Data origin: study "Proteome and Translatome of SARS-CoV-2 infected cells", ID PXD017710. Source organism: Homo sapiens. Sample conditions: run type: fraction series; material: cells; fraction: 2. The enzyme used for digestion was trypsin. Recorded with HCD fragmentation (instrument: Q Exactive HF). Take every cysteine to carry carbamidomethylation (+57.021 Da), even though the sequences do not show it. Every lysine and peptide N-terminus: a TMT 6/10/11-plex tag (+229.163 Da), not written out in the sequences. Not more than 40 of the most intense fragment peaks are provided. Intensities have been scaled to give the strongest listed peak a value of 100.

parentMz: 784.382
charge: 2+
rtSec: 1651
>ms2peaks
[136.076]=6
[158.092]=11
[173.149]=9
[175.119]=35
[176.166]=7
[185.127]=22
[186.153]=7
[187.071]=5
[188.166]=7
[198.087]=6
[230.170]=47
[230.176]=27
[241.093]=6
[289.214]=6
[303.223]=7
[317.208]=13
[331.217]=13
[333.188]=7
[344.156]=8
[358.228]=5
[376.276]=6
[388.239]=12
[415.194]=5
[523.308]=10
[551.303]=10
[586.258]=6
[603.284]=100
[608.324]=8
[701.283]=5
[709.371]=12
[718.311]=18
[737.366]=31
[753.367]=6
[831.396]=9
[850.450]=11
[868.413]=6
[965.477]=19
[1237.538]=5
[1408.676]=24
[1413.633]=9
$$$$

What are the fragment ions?
y_1 +R (175.12); y_6 (603.28); y_7 +N(+0.98) (718.31); y_8 +L (831.40); y_12 (1237.54); b_1 +T (331.22); b_2 +G (388.24); b_3 +Y (551.30); b_4 +G (608.32); b_5 +E (737.37); b_6 +L (850.45); b_7 +N(+0.98) (965.48); y_1-NH3 (158.09); y_3-NH3 (344.16); y_4-NH3 (415.19); y_6-NH3 (586.26); y_7-NH3 (701.28); a_1 (303.22); a_3 (523.31); a_5 (709.37); int(GE) (187.07); imm(Y) (136.08); cleaved tag (230.17)

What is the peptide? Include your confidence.
1. TGYGELN(+0.98)GNAGER - 99%